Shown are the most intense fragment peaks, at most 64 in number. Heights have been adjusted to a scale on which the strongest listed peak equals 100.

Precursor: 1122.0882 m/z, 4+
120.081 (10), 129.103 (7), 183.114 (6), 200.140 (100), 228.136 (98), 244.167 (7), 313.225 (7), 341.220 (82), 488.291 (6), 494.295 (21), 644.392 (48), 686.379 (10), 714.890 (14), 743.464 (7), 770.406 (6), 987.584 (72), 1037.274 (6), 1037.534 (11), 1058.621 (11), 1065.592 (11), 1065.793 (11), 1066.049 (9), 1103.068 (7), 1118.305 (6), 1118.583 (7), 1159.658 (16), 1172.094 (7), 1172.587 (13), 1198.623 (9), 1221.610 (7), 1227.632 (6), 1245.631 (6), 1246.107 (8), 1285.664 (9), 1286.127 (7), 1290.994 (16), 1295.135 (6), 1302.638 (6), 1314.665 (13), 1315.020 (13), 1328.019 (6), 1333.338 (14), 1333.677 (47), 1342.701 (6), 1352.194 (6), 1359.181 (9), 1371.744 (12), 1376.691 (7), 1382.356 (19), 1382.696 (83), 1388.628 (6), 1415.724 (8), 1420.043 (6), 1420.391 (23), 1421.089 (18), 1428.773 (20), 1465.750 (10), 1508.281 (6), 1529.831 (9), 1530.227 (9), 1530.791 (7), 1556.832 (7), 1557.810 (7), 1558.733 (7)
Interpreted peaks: 120.081 [immonium F], 129.103 [y1-H2O], 183.114 [y4 3+], 200.140 [a2], 228.136 [b2], 244.167 [y2], 313.225 [a3], 341.220 [b3], 488.291 [b4], 494.295 [y8 2+], 644.392 [y5], 686.379 [y12 2+], 714.890 [y13 2+], 743.464 [y6], 770.406 [y14-NH3 2+], 987.584 [y8], 1058.621 [y9], 1159.658 [y10], 1221.610 [b11], 1227.632 [y22 2+], 1333.338 [y35 3+], 1333.677 [b23-NH3 2+], 1371.744 [y12], 1382.356 [y36 3+], 1382.696 [y24 2+], 1415.724 [b24 2+], 1420.043 [y37 3+], 1428.773 [y13], 1556.832 [y14], 1557.810 [b27 2+]
Top candidate: NLIFGANYLQSHILHFYHLSAQDFVQGPDTAPFVPRFPK, 90%
Chemical formula: C213H306N54O54
Monoisotopic mass: 4484.2858 Da
Precursor error: +8.4 ppm
Intensity explained: 71%
Bonds covered: 17 of 38
From protein: Periplasmic [NiFe] hydrogenase large subunit (hysA, Q72AS3)
Location: 107-145
Stretches of unproven order: N1-L2, G5-S11, H12-H15, F16-Y17, H18-F24, P28-D29, P32-F33, R36-F37, P38-K39

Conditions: Organisms in this study: Nitratidesulfovibrio vulgaris str. Hildenborough and Methanococcus maripaludis S2. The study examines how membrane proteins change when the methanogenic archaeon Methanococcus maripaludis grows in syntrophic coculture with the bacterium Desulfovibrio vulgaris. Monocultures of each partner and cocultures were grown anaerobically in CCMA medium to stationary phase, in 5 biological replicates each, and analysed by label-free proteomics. Experimental condition: material: whole cells; medium: CCMA medium, anaerobic, 37 °C; time: stationary phase. Protease for the digest: trypsin. Mass spectrometer: Orbitrap Exploris 480. Fragmentation method: HCD.